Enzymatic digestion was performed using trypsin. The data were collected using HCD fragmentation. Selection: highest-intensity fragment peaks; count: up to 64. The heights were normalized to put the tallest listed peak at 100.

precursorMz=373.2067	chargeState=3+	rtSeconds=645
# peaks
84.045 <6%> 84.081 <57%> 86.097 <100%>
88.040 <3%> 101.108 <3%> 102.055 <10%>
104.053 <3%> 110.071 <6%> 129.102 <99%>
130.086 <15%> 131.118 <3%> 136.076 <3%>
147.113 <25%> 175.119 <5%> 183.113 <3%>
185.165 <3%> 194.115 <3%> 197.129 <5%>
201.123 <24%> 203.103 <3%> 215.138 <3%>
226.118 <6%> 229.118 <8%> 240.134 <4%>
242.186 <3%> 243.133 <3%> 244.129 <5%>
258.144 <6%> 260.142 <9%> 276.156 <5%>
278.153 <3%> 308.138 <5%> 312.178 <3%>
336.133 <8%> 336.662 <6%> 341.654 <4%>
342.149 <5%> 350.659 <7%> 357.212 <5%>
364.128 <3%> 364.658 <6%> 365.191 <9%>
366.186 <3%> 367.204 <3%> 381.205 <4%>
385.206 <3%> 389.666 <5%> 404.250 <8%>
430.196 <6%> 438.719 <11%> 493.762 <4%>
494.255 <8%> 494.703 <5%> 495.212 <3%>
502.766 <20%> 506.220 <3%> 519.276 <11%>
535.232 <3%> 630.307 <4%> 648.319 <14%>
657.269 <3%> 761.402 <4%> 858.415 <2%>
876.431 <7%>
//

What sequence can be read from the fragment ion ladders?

For the precursor at m/z 373.2067 in charge state 3+, the neutral mass is 1116.598 Da.

y ladder (C-terminus first), start = water + proton (19.018):
y1 147.113: +128.095 = K
y2 276.156: +129.043 = E
y3 404.250: +128.094 = K
y4 519.276: +115.026 = D
y5 648.319: +129.043 = E
y6 761.402: +113.083 = L/I
y7 876.431: +115.029 = D
From the end of the y ladder to the whole peptide (MH+): 241.17 = maybe K + L/I; order not shown

b series read N-terminus first; origin at a proton (1.007):
b2 242.186: +241.179 = maybe K + L/I; order not shown
b3 357.212: +115.026 = D

Putting the steps together: [241.179 Da]DLEDKEK. This is not a full sequence. Each L may be isoleucine.

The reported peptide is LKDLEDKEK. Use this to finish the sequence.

Gap 241.179 -> LK (241.179)
Calculated mass 1116.603 Da; observed 1116.598 Da.

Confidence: confident
What each peak is: y1 +K at 147.113 | y2 +E at 276.156 | y3 +K at 404.250 | y4 +D at 519.276 | y4(2+) at 260.142 | y5 +E at 648.319 | y6 +L at 761.402 | y6(2+) at 381.205 | y7 +D at 876.431 | y7(2+) at 438.719 | y8(2+) +K at 502.766 | b2 +LK at 242.186 | b3 +D at 357.212 | y1-18 at 129.102 | y1-17 at 130.086 | y2-18 at 258.144 | y3-17(2+) at 194.115 | y5-18 at 630.307 | y7-18 at 858.415 | y8-18(2+) at 493.762 | y8-17(2+) at 494.255 | precursor-18(3+) at 367.204 | int. DL-28 at 201.123 | int. LE-28 at 215.138 | int. DL at 229.118 | int. LE at 243.133 | int. KD at 244.129 | imm E-18 at 84.045 | imm K-17 at 84.081 | imm L/I at 86.097 | imm D at 88.040 | imm K at 101.108 | imm E at 102.055